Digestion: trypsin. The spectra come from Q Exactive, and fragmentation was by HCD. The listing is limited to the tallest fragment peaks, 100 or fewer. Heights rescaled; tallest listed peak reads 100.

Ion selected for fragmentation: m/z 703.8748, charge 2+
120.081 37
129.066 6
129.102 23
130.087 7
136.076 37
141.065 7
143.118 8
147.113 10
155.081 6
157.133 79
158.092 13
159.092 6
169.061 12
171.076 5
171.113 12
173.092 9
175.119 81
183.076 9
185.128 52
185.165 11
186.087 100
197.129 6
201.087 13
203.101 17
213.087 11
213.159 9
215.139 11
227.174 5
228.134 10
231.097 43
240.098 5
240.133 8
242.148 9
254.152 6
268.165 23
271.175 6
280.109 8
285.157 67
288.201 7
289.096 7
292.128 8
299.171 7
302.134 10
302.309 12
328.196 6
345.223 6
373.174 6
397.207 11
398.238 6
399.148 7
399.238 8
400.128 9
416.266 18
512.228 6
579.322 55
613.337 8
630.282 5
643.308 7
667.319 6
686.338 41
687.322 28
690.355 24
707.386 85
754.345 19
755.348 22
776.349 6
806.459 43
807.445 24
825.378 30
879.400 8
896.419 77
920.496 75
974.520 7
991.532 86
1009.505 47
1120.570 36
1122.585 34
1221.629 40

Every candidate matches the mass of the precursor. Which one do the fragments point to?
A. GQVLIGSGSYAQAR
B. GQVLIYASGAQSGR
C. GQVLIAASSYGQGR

C. Matched b and y ions stand at 7 for A, 7 for B and 10 for C.

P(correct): 0.98
Ion assignments: 136.076: immonium Y, 158.092: a2, 169.061: b2-17, 175.119: y1, 186.087: b2, 285.157: b3, 398.238: b4, 667.319: y6, 754.345: y7, 825.378: y8, 879.400: y9-17, 896.419: y9, 1009.505: y10, 1122.585: y11
Likely also present: ALTEANVQYAAVR (2+), giving 185.128: b2, 345.223: y3, 579.322: y5, 707.386: y6, 920.496: y8, 991.532: y9, 1120.570: y10